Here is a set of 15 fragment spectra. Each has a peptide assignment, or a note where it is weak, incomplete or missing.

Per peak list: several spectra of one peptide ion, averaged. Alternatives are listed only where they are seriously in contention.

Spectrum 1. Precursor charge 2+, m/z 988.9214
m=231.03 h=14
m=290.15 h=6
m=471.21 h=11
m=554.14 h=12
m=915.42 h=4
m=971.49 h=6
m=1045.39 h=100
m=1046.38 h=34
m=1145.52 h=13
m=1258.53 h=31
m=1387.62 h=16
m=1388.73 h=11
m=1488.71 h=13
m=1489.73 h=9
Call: EEETTENVGEATFSYDR, probability 0.90
Interpreted peaks: 231.03 -> a2, 290.15 -> y2, 471.21 -> b4-H2O, 1045.39 -> y9, 1046.38 -> y9 M+1, 1258.53 -> y11, 1387.62 -> y12, 1388.73 -> y12 M+1, 1488.71 -> y13, 1489.73 -> y13 M+1

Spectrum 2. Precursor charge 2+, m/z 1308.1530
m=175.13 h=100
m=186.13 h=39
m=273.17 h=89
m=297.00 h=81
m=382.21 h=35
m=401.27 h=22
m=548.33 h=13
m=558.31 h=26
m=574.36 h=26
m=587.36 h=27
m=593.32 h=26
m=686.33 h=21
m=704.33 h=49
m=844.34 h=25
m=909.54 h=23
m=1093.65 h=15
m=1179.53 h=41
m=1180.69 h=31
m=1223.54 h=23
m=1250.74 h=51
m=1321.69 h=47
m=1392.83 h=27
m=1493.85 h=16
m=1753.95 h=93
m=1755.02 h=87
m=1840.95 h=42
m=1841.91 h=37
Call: EGQIYLASPYTAAASALTGYVTDPR, probability 0.90
Interpreted peaks: 175.13 -> y1, 297.00 -> b3-H2O, 574.36 -> b5-NH3, 587.36 -> y5, 686.33 -> b6-H2O, 704.33 -> b6, 844.34 -> b8-H2O, 1179.53 -> y11, 1180.69 -> y11 M+1, 1223.54 -> b11, 1250.74 -> y12, 1321.69 -> y13, 1392.83 -> y14, 1493.85 -> y15, 1753.95 -> y17, 1755.02 -> y17 M+1, 1840.95 -> y18, 1841.91 -> y18 M+1

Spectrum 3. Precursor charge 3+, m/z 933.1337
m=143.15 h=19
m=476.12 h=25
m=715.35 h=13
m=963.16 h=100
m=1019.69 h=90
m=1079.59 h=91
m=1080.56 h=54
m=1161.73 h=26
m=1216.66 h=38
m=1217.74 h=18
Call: C[Carbamidomethyl]TVDGNLITAATYNSHPEFISLFVK, probability 0.90
Interpreted peaks: 476.12 -> b4, 963.16 -> y17^2, 1019.69 -> y18^2, 1079.59 -> y9, 1080.56 -> y9 M+1, 1161.73 -> y21^2, 1216.66 -> y10, 1217.74 -> y10 M+1

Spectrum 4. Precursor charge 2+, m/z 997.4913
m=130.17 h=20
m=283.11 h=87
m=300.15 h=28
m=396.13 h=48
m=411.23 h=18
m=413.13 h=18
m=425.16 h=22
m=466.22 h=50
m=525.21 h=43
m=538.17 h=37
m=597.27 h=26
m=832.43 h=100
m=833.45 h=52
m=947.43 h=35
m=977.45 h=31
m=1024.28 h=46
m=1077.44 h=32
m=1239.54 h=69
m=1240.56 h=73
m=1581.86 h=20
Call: ENGIEVLYEDPVVAFDGK, probability 0.60
Interpreted peaks: 130.17 -> y1-NH3, 283.11 -> b3-H2O, 396.13 -> b4-H2O, 466.22 -> y4, 525.21 -> b5-H2O, 832.43 -> y8, 833.45 -> y8 M+1, 947.43 -> y9, 1239.54 -> y11

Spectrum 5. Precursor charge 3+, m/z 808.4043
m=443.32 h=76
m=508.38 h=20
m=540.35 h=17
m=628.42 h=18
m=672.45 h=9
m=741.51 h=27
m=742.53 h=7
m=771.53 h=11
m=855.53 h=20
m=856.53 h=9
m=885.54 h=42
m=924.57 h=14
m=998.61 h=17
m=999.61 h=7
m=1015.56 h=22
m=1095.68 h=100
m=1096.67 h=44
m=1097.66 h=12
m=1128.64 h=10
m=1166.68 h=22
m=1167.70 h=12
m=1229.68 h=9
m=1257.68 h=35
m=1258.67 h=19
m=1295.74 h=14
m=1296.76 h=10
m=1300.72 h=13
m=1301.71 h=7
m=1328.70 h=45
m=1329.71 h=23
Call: DREGVALNC[Carbamidomethyl]LEAPLDVDIPGGGR, probability 0.99
Interpreted peaks: 443.32 -> y5, 508.38 -> b9^2, 540.35 -> b5-NH3, 628.42 -> b6, 741.51 -> b7, 742.53 -> b7 M+1, 855.53 -> b8, 856.53 -> b8 M+1, 885.54 -> y9, 998.61 -> y10, 999.61 -> y10 M+1, 1015.56 -> b9, 1095.68 -> y11, 1128.64 -> b10, 1166.68 -> y12, 1167.70 -> y12 M+1, 1257.68 -> b11, 1258.67 -> b11 M+1, 1295.74 -> y13, 1296.76 -> y13 M+1, 1328.70 -> b12, 1329.71 -> b12 M+1

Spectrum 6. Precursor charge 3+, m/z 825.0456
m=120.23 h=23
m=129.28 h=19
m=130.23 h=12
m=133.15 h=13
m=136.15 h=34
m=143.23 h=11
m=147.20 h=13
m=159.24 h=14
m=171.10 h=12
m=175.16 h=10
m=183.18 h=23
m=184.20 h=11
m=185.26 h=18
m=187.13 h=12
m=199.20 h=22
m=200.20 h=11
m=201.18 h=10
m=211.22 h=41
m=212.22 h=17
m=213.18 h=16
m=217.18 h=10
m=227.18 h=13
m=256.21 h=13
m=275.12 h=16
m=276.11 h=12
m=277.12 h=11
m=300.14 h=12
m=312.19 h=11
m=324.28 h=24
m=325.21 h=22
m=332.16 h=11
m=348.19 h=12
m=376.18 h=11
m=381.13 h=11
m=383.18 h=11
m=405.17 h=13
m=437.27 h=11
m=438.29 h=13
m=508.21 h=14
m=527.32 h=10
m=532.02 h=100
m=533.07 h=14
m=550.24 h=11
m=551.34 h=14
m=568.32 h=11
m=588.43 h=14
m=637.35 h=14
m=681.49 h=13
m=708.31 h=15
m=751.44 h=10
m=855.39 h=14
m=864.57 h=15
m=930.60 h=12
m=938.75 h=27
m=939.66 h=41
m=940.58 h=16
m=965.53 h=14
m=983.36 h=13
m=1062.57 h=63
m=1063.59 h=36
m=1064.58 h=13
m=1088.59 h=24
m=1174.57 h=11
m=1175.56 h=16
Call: ATATVDALAAM[Oxidation]DTLEGAFAEC[Carbamidomethyl]SGGK, probability 0.90
Interpreted peaks: 120.23 -> imm F, 147.20 -> y1, 187.13 -> y2-NH3, 348.19 -> y4, 508.21 -> y5, 637.35 -> y6, 681.49 -> b14^2, 708.31 -> y7, 855.39 -> y8, 983.36 -> y10

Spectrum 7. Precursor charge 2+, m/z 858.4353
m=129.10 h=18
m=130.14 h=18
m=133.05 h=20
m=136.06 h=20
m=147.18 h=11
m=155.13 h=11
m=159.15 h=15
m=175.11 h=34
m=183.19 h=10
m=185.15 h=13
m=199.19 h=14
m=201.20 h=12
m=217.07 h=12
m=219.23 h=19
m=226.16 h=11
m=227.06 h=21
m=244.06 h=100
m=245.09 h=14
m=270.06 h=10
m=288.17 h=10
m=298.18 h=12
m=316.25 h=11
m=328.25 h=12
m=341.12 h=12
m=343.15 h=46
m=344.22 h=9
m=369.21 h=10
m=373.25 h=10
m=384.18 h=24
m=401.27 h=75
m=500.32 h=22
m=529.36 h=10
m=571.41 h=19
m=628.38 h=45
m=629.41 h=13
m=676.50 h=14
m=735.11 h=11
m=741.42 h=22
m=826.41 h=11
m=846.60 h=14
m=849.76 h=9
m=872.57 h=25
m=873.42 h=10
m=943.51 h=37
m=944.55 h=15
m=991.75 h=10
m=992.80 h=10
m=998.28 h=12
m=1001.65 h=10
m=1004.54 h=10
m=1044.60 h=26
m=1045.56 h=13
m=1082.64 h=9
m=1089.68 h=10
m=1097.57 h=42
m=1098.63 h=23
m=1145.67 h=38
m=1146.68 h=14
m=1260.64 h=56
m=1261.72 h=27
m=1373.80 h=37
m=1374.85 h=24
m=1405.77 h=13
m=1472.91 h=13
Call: DQVLDTTAMLGAVPER, probability 0.99
Interpreted peaks: 175.11 -> y1, 226.16 -> b2-H2O, 227.06 -> b2-NH3, 244.06 -> b2, 343.15 -> b3, 384.18 -> y3-NH3, 401.27 -> y3, 500.32 -> y4, 571.41 -> y5 or b5, 628.38 -> y6, 629.41 -> y6 M+1, 741.42 -> y7, 826.41 -> b8-H2O, 849.76 -> parent-H2O^2, 872.57 -> y8, 873.42 -> y8 M+1, 943.51 -> y9, 944.55 -> y9 M+1, 1044.60 -> y10, 1045.56 -> y10 M+1, 1145.67 -> y11, 1146.68 -> y11 M+1, 1260.64 -> y12, 1261.72 -> y12 M+1, 1373.80 -> y13, 1374.85 -> y13 M+1, 1472.91 -> y14

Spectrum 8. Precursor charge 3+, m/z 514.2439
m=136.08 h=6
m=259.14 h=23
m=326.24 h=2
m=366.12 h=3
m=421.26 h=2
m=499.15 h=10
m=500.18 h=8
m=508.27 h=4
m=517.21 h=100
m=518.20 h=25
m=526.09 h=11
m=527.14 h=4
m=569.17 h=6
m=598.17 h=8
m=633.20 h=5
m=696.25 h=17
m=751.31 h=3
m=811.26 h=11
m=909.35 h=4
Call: C[Carbamidomethyl]EVHAVNVDPSGTR, probability 0.90
Interpreted peaks: 259.14 -> y5^2 or y2-NH3, 366.12 -> y7^2, 499.15 -> y5-H2O or y10-H2O^2, 517.21 -> y5, 518.20 -> y5 M+1, 526.09 -> b4, 527.14 -> b4 M+1, 569.17 -> a5, 633.20 -> b12^2, 696.25 -> b6, 909.35 -> b8

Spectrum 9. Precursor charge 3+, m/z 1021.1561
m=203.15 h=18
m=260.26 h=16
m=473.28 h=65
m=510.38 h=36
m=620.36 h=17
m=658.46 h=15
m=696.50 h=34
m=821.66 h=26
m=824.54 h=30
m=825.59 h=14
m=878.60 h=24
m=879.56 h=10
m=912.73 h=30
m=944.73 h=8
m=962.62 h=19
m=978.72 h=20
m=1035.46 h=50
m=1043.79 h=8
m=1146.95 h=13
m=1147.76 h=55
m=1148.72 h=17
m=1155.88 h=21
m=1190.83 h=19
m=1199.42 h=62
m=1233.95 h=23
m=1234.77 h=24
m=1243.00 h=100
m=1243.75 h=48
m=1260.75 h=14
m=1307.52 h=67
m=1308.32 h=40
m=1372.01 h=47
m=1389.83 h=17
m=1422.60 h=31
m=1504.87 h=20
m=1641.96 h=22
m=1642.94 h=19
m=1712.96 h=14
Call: AFTEESSQDLLQAHDELWHQSVSYLK, probability 0.99
Interpreted peaks: 260.26 -> y2, 510.38 -> y4, 696.50 -> y6, 821.66 -> y13^2, 824.54 -> y7, 825.59 -> y7 M+1, 944.73 -> y8-NH3, 1146.95 -> y19-H2O^2, 1147.76 -> y9, 1148.72 -> y9 M+1, 1155.88 -> y19^2, 1199.42 -> y20^2, 1233.95 -> y21-H2O^2, 1243.00 -> y21^2, 1243.75 -> y10-NH3, 1260.75 -> y10, 1307.52 -> y22^2, 1372.01 -> y23^2, 1389.83 -> y11, 1422.60 -> y24^2, 1504.87 -> y12, 1641.96 -> y13, 1642.94 -> y13 M+1, 1712.96 -> y14

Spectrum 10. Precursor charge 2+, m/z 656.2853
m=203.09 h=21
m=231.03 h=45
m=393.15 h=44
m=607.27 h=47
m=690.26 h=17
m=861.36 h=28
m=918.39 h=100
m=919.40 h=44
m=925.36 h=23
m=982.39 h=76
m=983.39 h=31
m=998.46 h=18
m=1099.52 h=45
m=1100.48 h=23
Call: DDVGGNM[Oxidation]VDAFR, probability 0.90
Interpreted peaks: 203.09 -> a2, 231.03 -> b2, 393.15 -> y3, 607.27 -> y5, 925.36 -> y8, 982.39 -> y9, 983.39 -> y9 M+1

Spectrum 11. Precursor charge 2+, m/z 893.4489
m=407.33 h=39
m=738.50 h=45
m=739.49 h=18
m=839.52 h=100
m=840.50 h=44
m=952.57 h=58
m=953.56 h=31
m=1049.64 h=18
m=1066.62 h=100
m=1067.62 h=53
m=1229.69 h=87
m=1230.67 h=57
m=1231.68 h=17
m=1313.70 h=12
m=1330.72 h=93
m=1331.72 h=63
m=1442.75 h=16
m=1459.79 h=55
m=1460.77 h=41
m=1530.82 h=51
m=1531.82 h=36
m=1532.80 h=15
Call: AAIAETYNLTDSEFLK, probability 0.99
Interpreted peaks: 407.33 -> y3, 738.50 -> y6, 739.49 -> y6 M+1, 839.52 -> y7, 840.50 -> y7 M+1, 952.57 -> y8, 953.56 -> y8 M+1, 1049.64 -> y9-NH3, 1066.62 -> y9, 1067.62 -> y9 M+1, 1229.69 -> y10, 1230.67 -> y10 M+1, 1313.70 -> y11-NH3, 1330.72 -> y11, 1331.72 -> y11 M+1, 1442.75 -> y12-NH3, 1459.79 -> y12, 1460.77 -> y12 M+1, 1530.82 -> y13, 1531.82 -> y13 M+1

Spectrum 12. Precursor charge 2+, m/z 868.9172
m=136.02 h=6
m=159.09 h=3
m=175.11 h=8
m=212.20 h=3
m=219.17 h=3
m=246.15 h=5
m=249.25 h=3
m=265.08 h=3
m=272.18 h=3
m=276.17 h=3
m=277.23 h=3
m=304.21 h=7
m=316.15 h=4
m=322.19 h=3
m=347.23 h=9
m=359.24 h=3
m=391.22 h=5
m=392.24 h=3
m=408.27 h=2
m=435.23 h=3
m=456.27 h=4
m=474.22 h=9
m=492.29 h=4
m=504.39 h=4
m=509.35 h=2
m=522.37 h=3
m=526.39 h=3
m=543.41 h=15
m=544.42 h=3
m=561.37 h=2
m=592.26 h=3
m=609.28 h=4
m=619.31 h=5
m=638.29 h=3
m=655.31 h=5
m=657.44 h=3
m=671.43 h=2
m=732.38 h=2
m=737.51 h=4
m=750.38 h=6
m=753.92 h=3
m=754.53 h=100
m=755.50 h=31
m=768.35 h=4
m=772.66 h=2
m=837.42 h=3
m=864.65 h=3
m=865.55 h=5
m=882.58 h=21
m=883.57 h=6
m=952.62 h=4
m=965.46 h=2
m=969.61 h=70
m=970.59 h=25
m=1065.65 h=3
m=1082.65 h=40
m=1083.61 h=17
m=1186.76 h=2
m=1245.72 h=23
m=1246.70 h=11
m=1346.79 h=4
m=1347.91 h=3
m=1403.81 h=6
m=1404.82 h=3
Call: DSMGTYLSQPNPVTAR, probability 0.99
Interpreted peaks: 136.02 -> imm Y, 175.11 -> a2 or y1, 246.15 -> y2, 316.15 -> b3-H2O, 347.23 -> y3, 391.22 -> b4, 474.22 -> b5-H2O, 492.29 -> b5, 526.39 -> y5-NH3, 543.41 -> y5, 544.42 -> y5 M+1, 638.29 -> b6-NH3, 655.31 -> b6, 657.44 -> y6, 737.51 -> y7-NH3, 750.38 -> b7-H2O, 754.53 -> y7, 755.50 -> y7 M+1, 768.35 -> b7, 837.42 -> b8-H2O, 865.55 -> y8-NH3, 882.58 -> y8, 883.57 -> y8 M+1, 952.62 -> y9-NH3, 965.46 -> b9-H2O, 969.61 -> y9, 970.59 -> y9 M+1, 1065.65 -> y10-NH3, 1082.65 -> y10, 1083.61 -> y10 M+1, 1245.72 -> y11, 1246.70 -> y11 M+1, 1346.79 -> y12, 1347.91 -> y12 M+1, 1403.81 -> y13, 1404.82 -> y13 M+1

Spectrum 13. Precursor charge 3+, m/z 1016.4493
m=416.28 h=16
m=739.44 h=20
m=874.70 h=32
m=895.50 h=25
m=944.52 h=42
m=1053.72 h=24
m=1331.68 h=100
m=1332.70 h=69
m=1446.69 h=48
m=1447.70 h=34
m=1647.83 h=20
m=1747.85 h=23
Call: AAGSC[Carbamidomethyl]YFQGAGMVTTVDPSHDSC[Carbamidomethyl]LFPGSK, probability 0.60
Interpreted peaks: 739.44 -> b7-H2O, 874.70 -> y16^2, 895.50 -> y8, 944.52 -> y26-H2O^3 or y26-NH3^3, 1053.72 -> y20^2, 1331.68 -> y12, 1332.70 -> y12 M+1, 1446.69 -> y13, 1447.70 -> y13 M+1, 1747.85 -> y16

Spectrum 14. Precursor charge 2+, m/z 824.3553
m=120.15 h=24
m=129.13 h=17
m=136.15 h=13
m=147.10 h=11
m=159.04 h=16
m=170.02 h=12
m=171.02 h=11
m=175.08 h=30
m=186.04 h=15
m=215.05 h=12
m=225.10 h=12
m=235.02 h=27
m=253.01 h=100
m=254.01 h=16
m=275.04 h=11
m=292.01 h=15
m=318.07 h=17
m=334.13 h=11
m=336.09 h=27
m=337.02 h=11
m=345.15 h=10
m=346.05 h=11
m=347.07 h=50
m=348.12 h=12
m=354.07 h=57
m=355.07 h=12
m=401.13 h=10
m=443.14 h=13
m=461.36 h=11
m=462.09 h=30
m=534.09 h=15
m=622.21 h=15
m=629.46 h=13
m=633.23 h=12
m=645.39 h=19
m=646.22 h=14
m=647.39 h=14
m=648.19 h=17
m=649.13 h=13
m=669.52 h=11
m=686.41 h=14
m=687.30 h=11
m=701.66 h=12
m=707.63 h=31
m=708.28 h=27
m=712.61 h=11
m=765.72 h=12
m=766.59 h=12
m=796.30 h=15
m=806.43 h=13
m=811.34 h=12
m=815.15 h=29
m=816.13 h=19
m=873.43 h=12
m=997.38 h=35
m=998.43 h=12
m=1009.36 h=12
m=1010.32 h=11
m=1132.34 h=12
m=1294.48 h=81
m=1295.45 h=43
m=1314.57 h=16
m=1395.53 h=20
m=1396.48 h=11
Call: DHTPTVWYADN[Deamidated]GDR, probability 0.99
Interpreted peaks: 159.04 -> imm W, 175.08 -> y1, 225.10 -> a2, 235.02 -> b2-H2O, 253.01 -> b2, 336.09 -> b3-H2O, 347.07 -> y3, 354.07 -> b3, 355.07 -> b3 M+1, 462.09 -> y4, 534.09 -> b5-H2O, 633.23 -> b6-H2O, 648.19 -> y6, 811.34 -> y7, 815.15 -> parent-H2O^2, 997.38 -> y8, 998.43 -> y8 M+1, 1294.48 -> y11, 1295.45 -> y11 M+1, 1395.53 -> y12, 1396.48 -> y12 M+1

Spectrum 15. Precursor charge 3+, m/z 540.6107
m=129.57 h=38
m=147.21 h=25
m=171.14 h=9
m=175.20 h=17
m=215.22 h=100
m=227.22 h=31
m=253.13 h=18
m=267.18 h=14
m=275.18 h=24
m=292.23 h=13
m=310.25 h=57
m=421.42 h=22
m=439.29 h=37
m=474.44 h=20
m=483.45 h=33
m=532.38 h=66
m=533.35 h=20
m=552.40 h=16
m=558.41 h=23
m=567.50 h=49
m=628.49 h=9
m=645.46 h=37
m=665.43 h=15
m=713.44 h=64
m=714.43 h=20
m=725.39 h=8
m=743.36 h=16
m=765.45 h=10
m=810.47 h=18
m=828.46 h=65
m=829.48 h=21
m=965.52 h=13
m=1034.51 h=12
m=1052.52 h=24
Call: ELLLVSHN[Deamidated]HHEYK, probability 0.99
Interpreted peaks: 147.21 -> y1, 215.22 -> a2, 292.23 -> y2-H2O, 310.25 -> y2, 439.29 -> y3, 474.44 -> y7-H2O^2, 483.45 -> y7^2, 558.41 -> y4-H2O, 567.50 -> y9-H2O^2, 713.44 -> y5, 714.43 -> y5 M+1, 810.47 -> y6-H2O, 828.46 -> y6, 829.48 -> y6 M+1, 965.52 -> y7, 1034.51 -> y8-H2O, 1052.52 -> y8

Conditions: Sample origin: Zea mays. The data were collected using HCD fragmentation. Fragment tolerance: 0.5 m/z.